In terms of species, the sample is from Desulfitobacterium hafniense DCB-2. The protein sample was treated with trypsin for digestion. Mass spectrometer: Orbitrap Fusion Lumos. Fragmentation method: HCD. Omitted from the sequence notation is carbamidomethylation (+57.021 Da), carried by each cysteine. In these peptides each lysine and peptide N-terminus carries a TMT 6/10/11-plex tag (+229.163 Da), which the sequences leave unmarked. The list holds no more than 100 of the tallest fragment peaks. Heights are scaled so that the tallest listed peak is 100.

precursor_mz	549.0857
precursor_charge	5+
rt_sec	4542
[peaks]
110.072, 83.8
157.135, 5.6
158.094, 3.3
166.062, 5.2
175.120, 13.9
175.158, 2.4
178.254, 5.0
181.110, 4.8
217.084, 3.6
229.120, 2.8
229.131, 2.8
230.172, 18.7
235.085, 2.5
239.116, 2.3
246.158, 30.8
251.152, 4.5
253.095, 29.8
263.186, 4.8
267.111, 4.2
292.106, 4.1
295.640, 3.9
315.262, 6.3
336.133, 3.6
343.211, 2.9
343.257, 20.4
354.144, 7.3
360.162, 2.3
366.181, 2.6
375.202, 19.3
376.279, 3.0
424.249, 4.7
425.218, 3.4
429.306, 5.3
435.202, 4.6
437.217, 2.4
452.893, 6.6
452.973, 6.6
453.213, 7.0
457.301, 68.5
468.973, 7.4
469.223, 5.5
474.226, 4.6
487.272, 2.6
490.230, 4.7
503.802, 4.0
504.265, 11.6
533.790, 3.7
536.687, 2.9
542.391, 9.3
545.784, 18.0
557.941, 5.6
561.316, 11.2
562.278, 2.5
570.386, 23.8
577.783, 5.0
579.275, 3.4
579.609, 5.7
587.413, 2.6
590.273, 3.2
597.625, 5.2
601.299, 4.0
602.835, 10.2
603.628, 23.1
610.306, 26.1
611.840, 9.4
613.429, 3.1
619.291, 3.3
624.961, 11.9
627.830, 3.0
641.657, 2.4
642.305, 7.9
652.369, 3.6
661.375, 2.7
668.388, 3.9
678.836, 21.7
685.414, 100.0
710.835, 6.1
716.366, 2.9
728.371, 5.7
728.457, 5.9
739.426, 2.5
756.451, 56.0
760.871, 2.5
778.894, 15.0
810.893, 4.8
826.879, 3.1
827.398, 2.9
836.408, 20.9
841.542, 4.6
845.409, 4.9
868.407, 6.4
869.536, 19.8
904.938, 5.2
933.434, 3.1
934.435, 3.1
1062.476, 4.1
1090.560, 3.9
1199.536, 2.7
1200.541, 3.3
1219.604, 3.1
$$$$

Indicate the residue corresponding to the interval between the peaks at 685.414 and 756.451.
Observed difference: 71.037. Matching residue: alanine (A). Residue mass: 71.037.

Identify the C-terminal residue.
That is arginine (R).

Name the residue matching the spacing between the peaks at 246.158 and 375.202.
Observed difference: 129.044. Matching residue: glutamate (E). Residue mass: 129.043.

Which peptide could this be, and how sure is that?
LNLDAIHDTVHEM[+15.9949]CKDEAR (high, 99%)

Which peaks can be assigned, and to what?
175.120	y1
246.158	y2
375.202	y3
490.230	y4
424.249	y5++
504.265	y6++
577.783	y7++
642.305	y8++
710.835	y9++
474.226	y9+++
810.893	y11++
868.407	y12++
579.275	y12+++
624.961	y13+++
343.257	b1
457.301	b2
570.386	b3
685.414	b4
756.451	b5
869.536	b6
503.802	b7++
561.316	b8++
611.840	b9++
661.375	b10++
158.094	y1-NH3
229.131	y2-NH3
1090.560	y7-CH4SO
545.784	y7-CH4SO++
1219.604	y8-CH4SO
610.306	y8-CH4SO++
678.836	y9-CH4SO++
778.894	y11-CH4SO++
836.408	y12-CH4SO++
668.388	b4-NH3
739.426	b5-NH3
602.835	b9-H2O++
652.369	b10-H2O++
315.262	a1
429.306	a2
542.391	a3
728.457	a5
841.542	a6
217.084	internal-DT
229.120	internal-LD
239.116	internal-HE-CO
251.152	internal-IH
253.095	internal-HD
267.111	internal-HE
336.133	internal-HDT-H2O
354.144	internal-HDT
366.181	internal-IHD
437.217	internal-DAIH
453.213	internal-HDTV
110.072	immonium H
230.172	whole tag
579.609	y12+++ 13C

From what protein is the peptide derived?
Rubrerythrin (Dhaf_4567, B8FWS0), residues 149 to 167.

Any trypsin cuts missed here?
Yes: after K15 (1 in all).

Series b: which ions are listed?
b1, b2, b3, b4, b5, b6, b7, b8, b9 and b10.

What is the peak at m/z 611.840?
m/z: 611.840 | Ion: b9++ | Description: the first 9 residues (LNLDAIHDT), charge 2+